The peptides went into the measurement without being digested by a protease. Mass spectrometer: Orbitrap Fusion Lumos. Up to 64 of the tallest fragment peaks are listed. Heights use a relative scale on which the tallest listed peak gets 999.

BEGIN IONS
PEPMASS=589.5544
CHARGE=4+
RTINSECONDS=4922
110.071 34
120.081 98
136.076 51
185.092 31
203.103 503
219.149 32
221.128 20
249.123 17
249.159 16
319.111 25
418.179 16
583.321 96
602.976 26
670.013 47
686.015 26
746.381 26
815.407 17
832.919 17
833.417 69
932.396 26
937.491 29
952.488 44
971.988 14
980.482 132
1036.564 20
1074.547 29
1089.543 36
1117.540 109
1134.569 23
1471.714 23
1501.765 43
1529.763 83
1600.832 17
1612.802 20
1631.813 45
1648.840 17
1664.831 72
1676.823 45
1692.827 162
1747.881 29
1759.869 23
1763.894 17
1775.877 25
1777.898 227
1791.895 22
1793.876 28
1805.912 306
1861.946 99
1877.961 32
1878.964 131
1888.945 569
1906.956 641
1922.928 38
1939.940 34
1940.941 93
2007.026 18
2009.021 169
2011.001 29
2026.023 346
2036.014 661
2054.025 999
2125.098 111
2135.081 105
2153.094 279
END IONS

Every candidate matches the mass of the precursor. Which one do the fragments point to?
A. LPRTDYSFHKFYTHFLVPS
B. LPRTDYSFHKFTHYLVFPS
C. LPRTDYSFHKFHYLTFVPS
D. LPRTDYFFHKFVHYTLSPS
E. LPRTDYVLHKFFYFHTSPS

LPRTDYSFHKFHYLTFVPS, labeled C.

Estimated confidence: near certain, 99%
Assignments: 203.103 is y2, 583.321 is b5, 746.381 is b6, 833.417 is b7, 980.482 is b8, 1117.540 is b9, 1529.763 is b12, 1692.827 is b13, 1805.912 is b14, 1906.956 is b15, 2054.025 is b16, 2153.094 is b17, 185.092 is y2-H2O, 815.407 is b7-H2O, 1888.945 is b15-H2O, 2036.014 is b16-H2O, 2135.081 is b17-H2O, 952.488 is a8, 1089.543 is a9, 1501.765 is a12, 1664.831 is a13, 1878.964 is a15, 2026.023 is a16, 2125.098 is a17, 221.128 is internal TF-CO, 249.123 is internal TF, 110.071 is immonium H, 120.081 is immonium F, 136.076 is immonium Y